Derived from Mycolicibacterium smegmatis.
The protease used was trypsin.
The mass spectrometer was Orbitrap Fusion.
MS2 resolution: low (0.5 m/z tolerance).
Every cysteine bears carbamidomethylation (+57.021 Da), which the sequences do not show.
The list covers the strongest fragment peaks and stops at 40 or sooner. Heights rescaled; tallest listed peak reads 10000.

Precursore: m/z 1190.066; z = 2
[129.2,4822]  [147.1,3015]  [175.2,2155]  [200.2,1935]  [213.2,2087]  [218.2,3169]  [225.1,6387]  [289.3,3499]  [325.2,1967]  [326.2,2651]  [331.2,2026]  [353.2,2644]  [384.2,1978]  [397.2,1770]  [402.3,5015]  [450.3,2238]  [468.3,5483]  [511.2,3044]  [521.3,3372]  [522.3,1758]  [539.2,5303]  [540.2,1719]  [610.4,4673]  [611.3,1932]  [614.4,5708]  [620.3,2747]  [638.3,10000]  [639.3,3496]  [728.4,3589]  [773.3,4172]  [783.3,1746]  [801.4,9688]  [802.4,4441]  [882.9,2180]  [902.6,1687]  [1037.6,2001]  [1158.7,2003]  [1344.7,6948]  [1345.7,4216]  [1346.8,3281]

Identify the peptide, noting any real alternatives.
HSGADAVYPGYGFLSENPDLAAK
Probability: 99%

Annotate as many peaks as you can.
[(129.2, "y(1)-H2O"), (147.1, "y(1)"), (200.2, "y(2)-H2O"), (218.2, "y(2)"), (225.1, "b(2)"), (289.3, "y(3)"), (325.2, "a(4)"), (353.2, "b(4)"), (402.3, "y(4)"), (450.3, "b(5)-H2O"), (468.3, "b(5)"), (511.2, "a(6)"), (521.3, "b(6)-H2O"), (539.2, "b(6)"), (540.2, "b(6) 13C"), (614.4, "y(6)"), (620.3, "b(7)-H2O"), (638.3, "b(7)"), (639.3, "b(7) 13C"), (728.4, "y(7)"), (773.3, "a(8)"), (783.3, "b(8)-H2O"), (801.4, "b(8)"), (802.4, "b(8) 13C")]